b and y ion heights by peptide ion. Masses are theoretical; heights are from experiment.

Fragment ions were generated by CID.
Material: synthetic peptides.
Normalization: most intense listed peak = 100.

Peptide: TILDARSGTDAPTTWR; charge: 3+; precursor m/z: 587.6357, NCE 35
175.119 | 1 = y1
181.103 | 1 = y2(2+)
215.139 | 8 = b2
282.150 | 1 = y4(2+)
328.223 | 1 = b3
330.677 | 6 = y5(2+)
335.698 | 1 = b6(2+)
361.198 | 1 = y2
366.195 | 1 = y6(2+)
379.214 | 1 = b7(2+)
407.725 | 1 = b8(2+)
443.250 | 1 = b4
458.248 | 2 = b9(2+)
462.246 | 1 = y3
474.233 | 1 = y8(2+)
514.287 | 2 = b5
515.762 | 9 = b10(2+)
546.259 | 1 = y10(2+)
551.280 | 9 = b11(2+)
563.294 | 3 = y4
624.310 | 1 = y11(2+)
659.829 | 3 = y12(2+)
660.346 | 12 = y5
670.388 | 1 = b6
700.854 | 1 = b14(2+)
717.342 | 11 = y13(2+)
731.383 | 2 = y6
757.420 | 1 = b7
773.884 | 100 = y14(2+)
793.894 | 1 = b15(2+)
814.442 | 1 = b8
830.426 | 2 = y15(2+)
846.410 | 1 = y7
915.489 | 1 = b9
947.458 | 1 = y8
1004.480 | 1 = y9
1030.516 | 1 = b10
1091.512 | 1 = y10
1101.553 | 2 = b11
1299.654 | 1 = b13

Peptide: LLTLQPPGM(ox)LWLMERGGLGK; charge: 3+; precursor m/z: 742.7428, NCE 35
216.134 | 1 = y5(2+)
227.175 | 1 = b2
294.185 | 1 = y6(2+)
328.223 | 3 = b3
374.240 | 1 = y4
424.226 | 1 = y8(2+)
431.261 | 1 = y5
441.307 | 2 = b4
569.366 | 10 = b5
573.808 | 1 = y10(2+)
587.362 | 1 = y6
630.350 | 1 = y11(2+)
666.419 | 1 = b6
703.868 | 1 = y12(2+)
732.379 | 1 = y13(2+)
763.471 | 1 = b7
780.905 | 2 = y14(2+)
820.493 | 1 = b8
829.431 | 100 = y15(2+)
847.445 | 1 = y8
893.461 | 23 = y16(2+)
898.484 | 1 = b15(2+)
926.994 | 1 = b16(2+)
950.003 | 8 = y17(2+)
955.505 | 1 = b17(2+)
960.530 | 1 = y9
967.528 | 1 = b9
1000.526 | 18 = y18(2+)
1012.047 | 1 = b18(2+)
1057.068 | 1 = y19(2+)
1080.612 | 1 = b10
1259.693 | 1 = y11
1657.855 | 1 = y15

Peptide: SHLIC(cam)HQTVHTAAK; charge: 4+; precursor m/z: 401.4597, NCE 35
145.097 | 1 = y3(2+)
147.113 | 1 = y1
195.621 | 3 = y4(2+)
218.150 | 2 = y2
225.098 | 23 = b2
226.137 | 3 = b4(2+)
264.150 | 2 = y5(2+)
285.828 | 1 = y8(3+)
289.187 | 2 = y3
306.152 | 100 = b5(2+)
313.685 | 1 = y6(2+)
331.514 | 3 = y9(3+)
338.182 | 5 = b3
364.208 | 3 = y7(2+)
374.682 | 17 = b6(2+)
384.857 | 5 = y10(3+)
390.235 | 13 = y4
405.201 | 1 = b10(3+)
422.552 | 7 = y11(3+)
428.238 | 3 = y8(2+)
438.711 | 10 = b7(2+)
438.884 | 10 = b11(3+)
451.266 | 3 = b4
460.247 | 40 = y12(3+)
462.563 | 6 = b12(3+)
486.242 | 23 = b13(3+)
489.235 | 4 = b8(2+)
496.767 | 5 = y9(2+)
505.933 | 3 = y13(3+)
527.294 | 3 = y5
538.769 | 4 = b9(2+)
576.783 | 8 = y10(2+)
607.298 | 2 = b10(2+)
611.297 | 3 = b5
626.362 | 2 = y6
633.325 | 1 = y11(2+)
689.867 | 1 = y12(2+)
727.410 | 1 = y7
748.356 | 1 = b6
855.468 | 1 = y8
876.414 | 1 = b7
977.462 | 1 = b8
1076.531 | 1 = b9

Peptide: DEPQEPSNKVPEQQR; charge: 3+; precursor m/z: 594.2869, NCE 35
175.119 | 1 = y1
216.122 | 1 = y3(2+)
245.077 | 3 = b2
280.643 | 1 = y4(2+)
303.178 | 1 = y2
329.169 | 25 = y5(2+)
342.130 | 1 = b3
378.704 | 1 = y6(2+)
431.236 | 2 = y3
470.188 | 2 = b4
499.773 | 1 = y8(2+)
513.230 | 100 = b9(2+)
543.289 | 1 = y9(2+)
560.279 | 3 = y4
562.765 | 64 = b10(2+)
599.231 | 1 = b5
611.291 | 1 = b11(2+)
656.336 | 4 = y11(2+)
657.331 | 59 = y5
675.812 | 1 = b12(2+)
696.284 | 1 = b6
739.842 | 1 = b13(2+)
756.400 | 1 = y6
768.892 | 30 = y13(2+)
783.316 | 1 = b7
833.413 | 1 = y14(2+)
884.495 | 1 = y7
897.358 | 1 = b8
998.538 | 1 = y8
1025.453 | 3 = b9
1085.570 | 1 = y9
1124.522 | 8 = b10
1350.617 | 1 = b12

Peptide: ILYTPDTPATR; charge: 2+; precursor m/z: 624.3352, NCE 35
175.119 | 1 = y1
227.175 | 13 = b2
273.156 | 1 = y5(2+)
276.167 | 1 = y2
347.204 | 1 = y3
379.196 | 17 = y7(2+)
390.239 | 10 = b3
429.719 | 4 = y8(2+)
444.257 | 6 = y4
491.286 | 33 = b4
511.251 | 19 = y9(2+)
545.304 | 5 = y5
567.793 | 3 = y10(2+)
588.339 | 1 = b5
660.331 | 2 = y6
703.366 | 1 = b6
757.384 | 100 = y7
804.414 | 2 = b7
858.432 | 28 = y8
901.467 | 1 = b8
972.504 | 1 = b9
1021.495 | 45 = y9
1073.551 | 1 = b10
1134.579 | 1 = y10

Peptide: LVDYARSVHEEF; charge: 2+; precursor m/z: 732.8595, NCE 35
213.160 | 1 = b2
295.129 | 1 = y2
328.187 | 2 = b3
374.169 | 1 = y6(2+)
403.214 | 1 = b7(2+)
424.171 | 1 = y3
452.220 | 1 = y7(2+)
452.748 | 1 = b8(2+)
491.250 | 2 = b4
521.277 | 19 = b9(2+)
561.230 | 13 = y4
562.287 | 4 = b5
569.270 | 11 = y9(2+)
585.799 | 29 = b10(2+)
626.783 | 16 = y10(2+)
650.320 | 100 = b11(2+)
660.299 | 2 = y5
676.318 | 5 = y11(2+)
718.388 | 4 = b6
747.331 | 2 = y6
805.420 | 3 = b7
903.432 | 5 = y7
904.489 | 31 = b8
974.469 | 6 = y8
1041.548 | 26 = b9
1137.532 | 3 = y9
1170.590 | 5 = b10
1252.559 | 9 = y10
1299.633 | 1 = b11
1351.628 | 1 = y11

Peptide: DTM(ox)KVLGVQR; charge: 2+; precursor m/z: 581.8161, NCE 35
175.119 | 2 = y1
217.082 | 1 = b2
303.178 | 6 = y2
364.117 | 7 = b3
381.197 | 1 = b7(2+)
400.261 | 4 = y7(2+)
402.246 | 3 = y3
430.731 | 1 = b8(2+)
459.267 | 36 = y4
473.779 | 24 = y8(2+)
492.212 | 16 = b4
494.760 | 1 = b9(2+)
524.303 | 63 = y9(2+)
572.352 | 100 = y5
591.281 | 9 = b5
671.420 | 42 = y6
704.365 | 10 = b6
761.386 | 1 = b7
799.515 | 18 = y7
860.455 | 3 = b8
946.550 | 1 = y8
988.513 | 2 = b9

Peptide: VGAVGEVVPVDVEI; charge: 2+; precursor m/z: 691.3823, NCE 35
228.134 | 1 = b3
261.145 | 3 = y2
327.203 | 1 = b4
360.213 | 1 = y3
384.224 | 1 = b5
475.240 | 3 = y4
513.267 | 3 = b6
574.308 | 1 = y5
612.335 | 17 = b7
671.361 | 100 = y6
711.404 | 92 = b8
770.429 | 11 = y7
808.456 | 1 = b9
869.498 | 2 = y8
907.525 | 7 = b10
998.540 | 1 = y9
1022.552 | 5 = b11
1055.562 | 2 = y10
1121.620 | 16 = b12
1154.630 | 1 = y11
1225.667 | 1 = y12
1250.663 | 6 = b13

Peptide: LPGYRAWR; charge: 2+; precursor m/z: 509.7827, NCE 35
175.119 | 24 = y1
211.144 | 4 = b2
268.166 | 2 = b3
294.169 | 1 = b5(2+)
294.672 | 1 = y4(2+)
329.687 | 1 = b6(2+)
361.198 | 8 = y2
376.204 | 9 = y5(2+)
404.714 | 43 = y6(2+)
431.229 | 4 = b4
432.235 | 28 = y3
453.241 | 100 = y7(2+)
587.330 | 9 = b5
588.336 | 5 = y4
658.367 | 5 = b6
751.400 | 3 = y5
808.421 | 9 = y6
844.446 | 42 = b7
905.474 | 4 = y7

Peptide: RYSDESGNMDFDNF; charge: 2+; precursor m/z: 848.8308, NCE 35
280.129 | 8 = y2
320.172 | 3 = b2
395.156 | 8 = y3
398.167 | 1 = b7(2+)
407.204 | 4 = b3
455.188 | 1 = b8(2+)
520.709 | 1 = b9(2+)
522.231 | 12 = b4
542.225 | 13 = y4
578.222 | 4 = b10(2+)
651.273 | 37 = b5
657.251 | 17 = y5
709.270 | 18 = b12(2+)
738.305 | 24 = b6
766.291 | 100 = b13(2+)
788.292 | 16 = y6
795.327 | 15 = b7
902.335 | 5 = y7
909.370 | 28 = b8
959.356 | 11 = y8
1040.410 | 72 = b9
1046.388 | 19 = y9
1155.437 | 43 = b10
1175.431 | 6 = y10
1290.458 | 4 = y11
1302.505 | 39 = b11
1377.490 | 4 = y12
1417.532 | 27 = b12
1531.575 | 1 = b13
1540.553 | 1 = y13

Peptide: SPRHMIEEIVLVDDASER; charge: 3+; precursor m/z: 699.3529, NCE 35
231.619 | 1 = y4(2+)
289.132 | 1 = y5(2+)
304.162 | 5 = y2
305.150 | 2 = b5(2+)
341.193 | 2 = b3
391.194 | 14 = y3
396.180 | 2 = y7(2+)
426.213 | 4 = b7(2+)
452.722 | 5 = y8(2+)
462.231 | 14 = y4
478.252 | 4 = b4
490.735 | 13 = b8(2+)
502.256 | 3 = y9(2+)
547.277 | 48 = b9(2+)
577.258 | 17 = y5
596.811 | 80 = b10(2+)
609.293 | 7 = b5
623.320 | 4 = y11(2+)
653.353 | 100 = b11(2+)
687.841 | 10 = y12(2+)
692.285 | 50 = y6
702.887 | 3 = b12(2+)
722.377 | 5 = b6
744.383 | 2 = y13(2+)
791.353 | 63 = y7
809.903 | 8 = y14(2+)
817.914 | 13 = b14(2+)
851.419 | 4 = b7
853.433 | 33 = b15(2+)
878.433 | 5 = y15(2+)
896.949 | 12 = b16(2+)
904.437 | 43 = y8
956.483 | 4 = y16(2+)
980.462 | 5 = b8
1003.505 | 18 = y9
1093.546 | 5 = b9
1116.589 | 2 = y10
1192.614 | 4 = b10
1245.632 | 1 = y11
1374.675 | 1 = y12

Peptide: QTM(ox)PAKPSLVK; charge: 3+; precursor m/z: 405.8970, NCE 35
147.113 | 2 = y1
230.114 | 1 = b2
246.181 | 1 = y2
272.179 | 9 = y5(2+)
336.226 | 5 = y6(2+)
337.171 | 1 = b6(2+)
359.265 | 1 = y3
371.745 | 4 = y7(2+)
377.149 | 1 = b3
420.271 | 100 = y8(2+)
429.213 | 3 = b8(2+)
446.297 | 1 = y4
493.789 | 8 = y9(2+)
543.350 | 16 = y5
544.313 | 11 = y10(2+)
545.239 | 4 = b5
671.445 | 1 = y6
673.334 | 1 = b6
839.535 | 1 = y8